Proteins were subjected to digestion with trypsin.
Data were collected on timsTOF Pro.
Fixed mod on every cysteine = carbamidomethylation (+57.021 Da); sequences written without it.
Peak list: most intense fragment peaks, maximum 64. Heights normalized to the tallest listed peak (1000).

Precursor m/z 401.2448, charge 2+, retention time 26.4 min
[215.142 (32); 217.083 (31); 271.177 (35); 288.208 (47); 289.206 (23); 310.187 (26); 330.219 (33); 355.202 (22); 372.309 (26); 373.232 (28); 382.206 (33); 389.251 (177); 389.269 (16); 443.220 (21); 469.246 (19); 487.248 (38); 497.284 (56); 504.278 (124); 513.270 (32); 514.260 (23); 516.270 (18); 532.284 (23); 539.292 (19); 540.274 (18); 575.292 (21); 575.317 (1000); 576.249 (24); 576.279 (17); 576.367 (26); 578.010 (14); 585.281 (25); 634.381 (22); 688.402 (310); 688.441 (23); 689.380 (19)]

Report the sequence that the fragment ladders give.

Neutral mass 800.475 Da (precursor m/z 401.2448, 2+).

From the C-terminus, the y series, with water plus one proton (19.018) as its origin:
y2 288.208: +269.190 = a gap that may be L/I + R (this step gives no order)
y3 389.251: +101.043 = T
y4 504.278: +115.027 = D
y5 575.317: +71.039 = A
y6 688.402: +113.085 = L/I
Intact peptide (MH+) less the final y ion: 113.08 = L/I

That gives LLADT(269.190 Da); these steps do not settle the rest. L = Leu or Ile.

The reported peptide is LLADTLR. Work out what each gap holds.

The gap of 269.190 is LR, calculated 269.185.
Total: 800.476 Da calculated, 800.475 Da from the precursor.

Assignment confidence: very strong
Annotation:
| m/z | ion |
|---|---|
| 575.317 | y5 |
| 688.402 | y6 |
| 389.251 | y3 |
| 504.278 | y4 |
| 288.208 | y2 |
| 487.248 | y4-NH3 |
| 271.177 | y2-NH3 |
| 215.142 | int TL |
| 217.083 | int DT |